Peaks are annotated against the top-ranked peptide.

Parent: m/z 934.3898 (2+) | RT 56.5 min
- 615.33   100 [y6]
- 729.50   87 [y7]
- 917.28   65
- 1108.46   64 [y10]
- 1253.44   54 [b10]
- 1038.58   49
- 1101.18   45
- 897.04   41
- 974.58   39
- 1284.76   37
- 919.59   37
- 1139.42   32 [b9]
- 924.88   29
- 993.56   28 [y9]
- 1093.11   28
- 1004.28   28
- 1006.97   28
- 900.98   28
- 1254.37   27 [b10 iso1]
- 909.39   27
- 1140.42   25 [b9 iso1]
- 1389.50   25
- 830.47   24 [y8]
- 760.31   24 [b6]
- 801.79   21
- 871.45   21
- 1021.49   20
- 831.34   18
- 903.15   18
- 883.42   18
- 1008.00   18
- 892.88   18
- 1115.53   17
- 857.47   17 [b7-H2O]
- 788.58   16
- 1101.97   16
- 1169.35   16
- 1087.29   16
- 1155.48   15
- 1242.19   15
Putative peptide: NDQDTWDYTNPNLSGQ (90%)
Precursor mass error: -0.3 ppm | Share of listed intensity explained: 39% | Backbone bonds with an ion: 5 of 15 | Protein match: Heterogeneous nuclear ribonucleoprotein L (HNRNPL, P14866) | Location: 278-293 | Taxon: Homo sapiens | Neutral mass: 1866.765 Da

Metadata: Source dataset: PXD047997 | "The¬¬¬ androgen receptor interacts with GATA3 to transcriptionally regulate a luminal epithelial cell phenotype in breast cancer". The sample was taken from Homo sapiens. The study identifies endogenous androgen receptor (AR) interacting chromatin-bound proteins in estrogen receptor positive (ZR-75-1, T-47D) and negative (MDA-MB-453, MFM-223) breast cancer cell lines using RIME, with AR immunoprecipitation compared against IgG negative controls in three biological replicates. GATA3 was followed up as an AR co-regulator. The sample: material: breast cancer cell line chromatin; extract: chromatin immunoprecipitation (RIME). The peptides result from digestion with trypsin. The fragmentation method was CID, and the measurements were made on LTQ Orbitrap Velos. Fragment masses are of low resolution, good to about 0.5 m/z.